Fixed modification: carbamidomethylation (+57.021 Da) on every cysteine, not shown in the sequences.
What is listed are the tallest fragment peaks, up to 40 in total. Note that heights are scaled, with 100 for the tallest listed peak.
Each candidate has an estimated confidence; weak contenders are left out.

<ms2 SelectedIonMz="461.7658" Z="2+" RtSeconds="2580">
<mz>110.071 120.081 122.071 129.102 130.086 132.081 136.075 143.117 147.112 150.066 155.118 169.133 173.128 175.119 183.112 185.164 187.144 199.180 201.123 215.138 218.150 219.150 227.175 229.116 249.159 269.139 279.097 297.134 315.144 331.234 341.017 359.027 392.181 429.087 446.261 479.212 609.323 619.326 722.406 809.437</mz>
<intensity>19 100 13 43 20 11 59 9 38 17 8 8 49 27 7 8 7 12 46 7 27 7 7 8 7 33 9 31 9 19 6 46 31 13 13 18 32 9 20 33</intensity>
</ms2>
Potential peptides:
- LSIYN(+0.98)ALK (99%)
Molecular formula: C43H71N9O13
Theoretical neutral mass: 921.5171 Da
Explained intensity: 48%
Backbone bonds with an ion: 6 of 7
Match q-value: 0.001
Protein: Plectin (PLEC, Q15149)
Residues: 3175-3182
Fragment ions: immonium Y (136.08) | a2 (173.13) | b2 (201.12) | y1-18 (129.10) | y1 (147.11) | y7 (809.44) | y5 (609.32) | int. IYN(+0.98) (392.18) | y6 (722.41) | y1-17 (130.09) | y3 (331.23) | int. SIYN(+0.98) (479.21) | y4 (446.26) | b2-18 (183.11)

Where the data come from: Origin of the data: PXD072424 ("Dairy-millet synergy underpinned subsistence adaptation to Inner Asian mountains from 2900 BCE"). The sample is from Homo sapiens. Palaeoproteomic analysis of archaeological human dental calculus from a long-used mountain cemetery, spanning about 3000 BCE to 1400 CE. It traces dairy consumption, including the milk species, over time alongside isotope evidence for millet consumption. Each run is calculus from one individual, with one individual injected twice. Conditions of this sample: material: dental calculus; extract: EDTA demineralization, FASP tryptic digest. Cleavage enzyme: trypsin. Tandem mass spectra were obtained on Q Exactive HF.